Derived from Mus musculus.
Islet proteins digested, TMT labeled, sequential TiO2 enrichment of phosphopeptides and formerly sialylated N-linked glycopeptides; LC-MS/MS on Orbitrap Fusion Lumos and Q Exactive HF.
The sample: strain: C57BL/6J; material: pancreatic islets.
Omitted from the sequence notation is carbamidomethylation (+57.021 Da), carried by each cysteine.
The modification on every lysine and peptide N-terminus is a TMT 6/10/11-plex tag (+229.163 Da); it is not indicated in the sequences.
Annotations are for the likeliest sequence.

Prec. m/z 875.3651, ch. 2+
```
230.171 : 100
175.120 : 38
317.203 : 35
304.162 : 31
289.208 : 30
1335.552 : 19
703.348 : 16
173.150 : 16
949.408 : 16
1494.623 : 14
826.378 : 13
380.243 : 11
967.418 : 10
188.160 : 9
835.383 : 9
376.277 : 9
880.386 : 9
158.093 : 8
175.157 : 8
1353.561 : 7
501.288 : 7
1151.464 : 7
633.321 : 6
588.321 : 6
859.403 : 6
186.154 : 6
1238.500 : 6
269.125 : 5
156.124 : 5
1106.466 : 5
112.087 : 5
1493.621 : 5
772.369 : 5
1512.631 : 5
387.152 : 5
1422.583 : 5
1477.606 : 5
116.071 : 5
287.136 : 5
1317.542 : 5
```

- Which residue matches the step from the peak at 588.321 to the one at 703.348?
  The spacing comes out at 115.027. That corresponds to aspartate (D), residue mass 115.027.

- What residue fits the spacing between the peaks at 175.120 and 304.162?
  The separation is 129.042, consistent with glutamate (E) at residue mass 129.043.

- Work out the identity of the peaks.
  m/z 230.171: tag ion
m/z 175.120: y1
m/z 317.203: b1
m/z 304.162: y2
m/z 289.208: a1
m/z 1335.552: y12-H3PO4
m/z 703.348: b5
m/z 949.408: y8-H3PO4
m/z 826.378: prec-H3PO4^2+
m/z 880.386: y7
m/z 158.093: y1-NH3
m/z 501.288: b3
m/z 1151.464: y10-H3PO4
m/z 633.321: y5
m/z 588.321: b4
m/z 859.403: b7-H3PO4
m/z 1238.500: y11-H3PO4
m/z 1106.466: b9-H3PO4
m/z 112.087: R-NH3 immonium
m/z 772.369: b6-H3PO4
m/z 387.152: PSSD internal
m/z 287.136: y2-NH3

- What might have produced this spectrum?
  * SPSSDS[+79.9663]SCSLEER 95%